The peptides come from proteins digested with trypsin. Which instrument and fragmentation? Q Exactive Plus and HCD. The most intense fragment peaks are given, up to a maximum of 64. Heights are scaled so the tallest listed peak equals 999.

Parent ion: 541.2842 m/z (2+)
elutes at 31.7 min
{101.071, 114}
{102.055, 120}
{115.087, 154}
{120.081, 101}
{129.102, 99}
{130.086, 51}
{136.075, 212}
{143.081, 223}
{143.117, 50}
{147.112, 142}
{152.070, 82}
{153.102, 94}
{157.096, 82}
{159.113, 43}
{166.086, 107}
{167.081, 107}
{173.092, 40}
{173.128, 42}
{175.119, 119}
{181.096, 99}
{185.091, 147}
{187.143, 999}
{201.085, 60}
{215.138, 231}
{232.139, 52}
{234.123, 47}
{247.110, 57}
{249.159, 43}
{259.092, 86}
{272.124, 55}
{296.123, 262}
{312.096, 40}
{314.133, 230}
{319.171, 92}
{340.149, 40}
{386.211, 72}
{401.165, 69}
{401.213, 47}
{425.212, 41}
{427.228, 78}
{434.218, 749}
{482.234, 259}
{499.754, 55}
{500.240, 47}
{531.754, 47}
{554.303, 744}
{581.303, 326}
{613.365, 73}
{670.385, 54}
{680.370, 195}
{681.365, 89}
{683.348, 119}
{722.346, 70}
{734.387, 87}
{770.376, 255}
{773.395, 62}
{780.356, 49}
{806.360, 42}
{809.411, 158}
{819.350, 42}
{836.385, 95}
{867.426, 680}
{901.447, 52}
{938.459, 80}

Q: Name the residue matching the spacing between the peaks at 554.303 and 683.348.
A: The distance between the peaks is 129.045, which fits the residue mass of glutamate (E), 129.043.

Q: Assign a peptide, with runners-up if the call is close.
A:
* TLPSEPAPNR, probability 99%

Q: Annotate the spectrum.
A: 102.055: imm. E, 157.096: int PS-CO, 167.081: int PS-H2O, 175.119: y1, 185.091: int PS, 187.143: a2, 215.138: b2, 296.123: int PSE-H2O, 314.133: int PSE, 386.211: y3, 425.212: y8-H2O²⁺, 434.218: y8²⁺, 554.303: y5, 683.348: y6, 770.376: y7, 867.426: y8
Likely co-fragmented peptide: AAEEVVYSGR, charge 2, m/z 540.77; its peaks: 143.081: b2, 232.139: y2, 272.124: b3, 319.171: y3, 401.165: b4, 482.234: y4, 581.303: y5, 680.370: y6, 809.411: y7, 938.459: y8